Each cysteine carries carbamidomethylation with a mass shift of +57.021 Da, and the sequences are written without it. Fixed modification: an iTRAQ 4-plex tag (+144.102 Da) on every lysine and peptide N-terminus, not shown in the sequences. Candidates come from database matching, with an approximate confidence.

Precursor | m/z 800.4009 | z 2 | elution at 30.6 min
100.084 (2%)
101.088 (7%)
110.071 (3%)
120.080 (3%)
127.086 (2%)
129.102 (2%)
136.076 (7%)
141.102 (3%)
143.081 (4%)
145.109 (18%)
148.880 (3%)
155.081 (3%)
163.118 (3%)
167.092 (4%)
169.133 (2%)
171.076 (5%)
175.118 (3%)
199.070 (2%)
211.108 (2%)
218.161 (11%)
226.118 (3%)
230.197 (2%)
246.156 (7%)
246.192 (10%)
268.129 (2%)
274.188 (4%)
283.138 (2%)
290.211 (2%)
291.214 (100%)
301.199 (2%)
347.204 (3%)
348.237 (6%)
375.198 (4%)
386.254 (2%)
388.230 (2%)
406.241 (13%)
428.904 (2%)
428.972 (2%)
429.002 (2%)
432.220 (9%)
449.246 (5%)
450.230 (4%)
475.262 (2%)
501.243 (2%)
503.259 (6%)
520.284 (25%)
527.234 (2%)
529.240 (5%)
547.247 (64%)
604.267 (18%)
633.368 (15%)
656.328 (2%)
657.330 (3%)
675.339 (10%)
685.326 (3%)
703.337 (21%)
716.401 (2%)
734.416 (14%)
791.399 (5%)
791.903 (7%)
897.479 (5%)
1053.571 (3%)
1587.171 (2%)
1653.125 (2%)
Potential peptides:
  TEGDGVYTLNDK (prob. 0.99)
PTMs: only the fixed ones
Precursor error: -9.9 ppm
Bonds covered: 11 of 11
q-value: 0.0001
Observed mass: 1598.787 Da
Stretches of unproven order: none
Assignments:
ion	m/z
imm(Y)	136.076
intact tag	145.109
a1	218.161
b1	246.156
y1-NH3	274.188
y1	291.214
a2	347.204
b2	375.198
y2-H2O	388.230
y2	406.241
b3	432.220
y6 2+	449.246
y3-NH3	503.259
y3	520.284
b4-H2O	529.240
b4	547.247
b5	604.267
y4	633.368
a6	675.339
b6-H2O	685.326
b6	703.337
y5-H2O	716.401
y5	734.416
precursor-H2O 2+	791.399
precursor-H2O 2+ 13C	791.903
y6	897.479
y8	1053.571

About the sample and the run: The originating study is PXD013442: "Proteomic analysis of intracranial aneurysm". Sample species: Homo sapiens. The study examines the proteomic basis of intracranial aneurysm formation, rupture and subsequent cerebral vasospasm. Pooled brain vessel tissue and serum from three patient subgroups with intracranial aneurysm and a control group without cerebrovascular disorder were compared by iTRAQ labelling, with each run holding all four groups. Conditions of this sample: material: brain vessel tissue; groups in itraq mix: control and three intracranial aneurysm subgroups (pooled). Proteins were subjected to digestion with trypsin. MS/MS on LTQ Orbitrap, fragmentation by HCD.